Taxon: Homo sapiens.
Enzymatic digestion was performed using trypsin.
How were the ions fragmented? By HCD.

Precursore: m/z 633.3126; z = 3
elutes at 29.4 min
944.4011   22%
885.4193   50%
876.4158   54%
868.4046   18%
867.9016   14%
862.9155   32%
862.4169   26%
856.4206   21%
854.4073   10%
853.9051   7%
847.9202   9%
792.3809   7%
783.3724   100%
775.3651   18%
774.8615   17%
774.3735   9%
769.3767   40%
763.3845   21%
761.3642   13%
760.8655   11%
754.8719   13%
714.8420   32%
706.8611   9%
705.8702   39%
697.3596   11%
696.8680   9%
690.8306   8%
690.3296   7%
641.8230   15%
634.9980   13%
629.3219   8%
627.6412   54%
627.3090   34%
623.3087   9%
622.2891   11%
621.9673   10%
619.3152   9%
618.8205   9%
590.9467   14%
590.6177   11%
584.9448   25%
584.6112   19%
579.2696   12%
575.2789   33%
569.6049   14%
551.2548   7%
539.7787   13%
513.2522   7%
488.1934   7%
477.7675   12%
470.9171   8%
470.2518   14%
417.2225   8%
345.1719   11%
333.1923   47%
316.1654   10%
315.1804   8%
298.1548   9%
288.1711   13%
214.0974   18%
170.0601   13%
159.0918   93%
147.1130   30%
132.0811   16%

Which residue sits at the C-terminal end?
It is lysine (K).

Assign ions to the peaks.
147.11 y1 +K; 333.19 y2 +W; 470.25 y3 +H; 477.77 y7(2+); 705.87 y11(2+); 470.92 y11(3+); 763.38 y12(2+) +D; 856.42 y13(2+) +W; 488.19 b3 +WWD; 944.40 b7; 714.84 b11(2+); 783.37 b12(2+) +H; 876.42 b13(2+) +W; 315.18 y2-18; 316.17 y2-17; 696.87 y11-18(2+); 697.36 y11-17(2+); 754.87 y12-17(2+); 774.37 b12-18(2+); 774.86 b12-17(2+); 867.90 b13-17(2+); 345.17 a2; 627.31 precursor-18(3+); 627.64 precursor-17(3+); 159.09 imm W; 775.37 b12-17(2+) isotope; 868.40 b13-17(2+) isotope

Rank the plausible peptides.
WWDGQRDRKAEHWK [0.99]